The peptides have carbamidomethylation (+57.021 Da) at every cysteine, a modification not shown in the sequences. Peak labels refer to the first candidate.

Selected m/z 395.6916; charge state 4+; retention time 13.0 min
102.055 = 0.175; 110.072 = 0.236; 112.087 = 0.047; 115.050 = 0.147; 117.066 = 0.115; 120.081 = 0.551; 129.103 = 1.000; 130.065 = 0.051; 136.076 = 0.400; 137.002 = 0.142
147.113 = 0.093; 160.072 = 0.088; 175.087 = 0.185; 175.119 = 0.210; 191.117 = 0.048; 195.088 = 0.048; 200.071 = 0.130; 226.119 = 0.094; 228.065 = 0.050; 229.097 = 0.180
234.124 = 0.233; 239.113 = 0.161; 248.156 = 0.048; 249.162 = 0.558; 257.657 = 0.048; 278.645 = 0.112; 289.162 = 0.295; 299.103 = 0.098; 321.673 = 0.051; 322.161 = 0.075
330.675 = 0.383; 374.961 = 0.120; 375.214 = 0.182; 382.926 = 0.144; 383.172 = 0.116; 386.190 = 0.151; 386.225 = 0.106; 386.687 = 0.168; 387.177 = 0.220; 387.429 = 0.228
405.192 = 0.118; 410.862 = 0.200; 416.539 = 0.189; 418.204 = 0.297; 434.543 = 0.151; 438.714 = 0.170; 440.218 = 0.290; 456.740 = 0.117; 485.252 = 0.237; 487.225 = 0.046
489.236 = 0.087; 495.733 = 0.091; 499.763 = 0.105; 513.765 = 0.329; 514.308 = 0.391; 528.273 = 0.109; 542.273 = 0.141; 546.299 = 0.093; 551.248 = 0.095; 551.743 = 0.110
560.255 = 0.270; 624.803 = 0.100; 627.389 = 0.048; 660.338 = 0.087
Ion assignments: 175.119: y_1+ +R, 289.162: y_2+ +N, 418.204: y_3+ +E, 546.299: y_4+ +K, 660.338: y_5+ +N, 330.675: y_5++, 438.714: y_7++ +SE, 495.733: y_8++ +N, 560.255: y_9++ +E, 416.539: y_10+++ +K, 440.218: y_11+++ +A, 489.236: y_12+++ +F, 321.673: y_5-H2O++, 322.161: y_5-NH3++, 386.190: y_6-H2O++, 386.687: y_6-NH3++, 487.225: y_8-NH3++, 551.248: y_9-H2O++, 551.743: y_9-NH3++, 234.124: a_2+, 102.055: imm E, 112.087: imm R-NH3, 120.081: imm F
Interpretation: NFAKENSENKENR
Confidence: 99%
PTMs: none
Calculated monoisotopic mass: 1578.7386 Da
Precursor error: -0.9 ppm
From protein: Ubiquitin-associated protein 2 (UBAP2, Q5T6F2)
Location: 108-120
Taxon: Homo sapiens
Neutral mass: 1578.737 Da
Residues the ladder does not order: S7-E8

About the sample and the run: Species of origin: Homo sapiens. The sample: strain: HEK293T; medium: DMEM with 10% fetal calf serum and 2 mM glutamine; method: Q Exactive, HCD, label-free. Proteolysis was carried out with trypsin. Fragmentation mode: HCD.